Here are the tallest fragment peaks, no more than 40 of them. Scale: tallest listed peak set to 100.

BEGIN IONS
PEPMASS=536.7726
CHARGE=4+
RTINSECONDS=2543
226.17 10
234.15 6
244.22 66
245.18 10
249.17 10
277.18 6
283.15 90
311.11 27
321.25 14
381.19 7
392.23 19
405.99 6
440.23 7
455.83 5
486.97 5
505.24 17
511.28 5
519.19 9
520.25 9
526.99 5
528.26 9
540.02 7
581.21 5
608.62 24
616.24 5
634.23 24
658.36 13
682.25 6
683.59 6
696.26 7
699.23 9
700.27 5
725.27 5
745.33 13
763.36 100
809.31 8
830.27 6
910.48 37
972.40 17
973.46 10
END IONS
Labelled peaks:
- y2 +PK, 244.22
- y9^2, 526.99
- y10^2 +Y, 608.62
- y10^3, 405.99
- b7, 699.23
- b8 +M, 830.27
- y2-H2O, 226.17
- b4-H2O, 381.19
- b7-NH3, 682.25
- b7+i, 700.27
Assignment: LGIN(+0.98)GENMVYLDLSHKDPK, probability 70%; alternatively LGINGEN(+0.98)MVYLDLSHKDPK, probability 10%; alternatively other, probability 20%
Precursor neutral mass: 2143.061 Da

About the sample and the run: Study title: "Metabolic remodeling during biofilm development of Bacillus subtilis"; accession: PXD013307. The sample under study is from Bacillus subtilis subsp. subtilis NCIB 3610 = ATCC 6051 = DSM 10. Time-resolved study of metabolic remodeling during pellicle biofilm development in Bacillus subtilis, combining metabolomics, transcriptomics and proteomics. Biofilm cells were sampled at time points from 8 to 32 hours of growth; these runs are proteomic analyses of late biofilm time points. Sample conditions: strain: NCIB 3610; material: pellicle biofilm cells; time: 28 h. Protease used: trypsin. Fragmentation mode: HCD. Low-resolution MS/MS; allow 0.5 m/z on fragment masses.